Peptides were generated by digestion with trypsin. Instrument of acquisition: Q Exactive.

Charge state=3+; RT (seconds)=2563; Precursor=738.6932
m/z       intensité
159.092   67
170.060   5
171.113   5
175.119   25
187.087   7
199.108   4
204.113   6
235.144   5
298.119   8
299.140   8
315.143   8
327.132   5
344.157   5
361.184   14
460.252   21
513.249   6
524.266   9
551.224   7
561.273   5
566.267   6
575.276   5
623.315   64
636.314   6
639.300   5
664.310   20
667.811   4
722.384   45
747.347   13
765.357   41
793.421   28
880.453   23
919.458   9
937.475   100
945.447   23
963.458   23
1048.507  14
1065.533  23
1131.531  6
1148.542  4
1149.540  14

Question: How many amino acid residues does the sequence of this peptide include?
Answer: Its length is 19 residues.

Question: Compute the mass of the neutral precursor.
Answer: Subtract 1.00728 from the m/z and multiply the result by 3: 2213.058 Da.

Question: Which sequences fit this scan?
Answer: YYSHLTPTWQGSAVYVADR
Estimated confidence: 99%
Alternative assignments: -

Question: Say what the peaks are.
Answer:
937.475 → y9
159.092 → W immonium
623.315 → y5
722.384 → y6
765.357 → b6
793.421 → y7
175.119 → y1
880.453 → y8
945.447 → b8-H2O
1065.533 → y10
963.458 → b8
460.252 → y4
664.310 → b5
1149.540 → b9
1048.507 → y10-NH3
361.184 → y3
747.347 → b6-H2O
919.458 → y9-H2O
524.266 → y10-H2O(2+)
315.143 → WQ internal
299.140 → a2
551.224 → b4
636.314 → a5
513.249 → PTWQ internal
1131.531 → b9-H2O
566.267 → b9-H2O(2+)
575.276 → b9(2+)
639.300 → b10(2+)
327.132 → b2
344.157 → y3-NH3
171.113 → AV internal
199.108 → TP internal
667.811 → b11(2+)

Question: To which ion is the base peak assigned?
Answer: Peak m/z 937.475 -> y9: the last 9 residues (GSAVYVADR), charge 1+.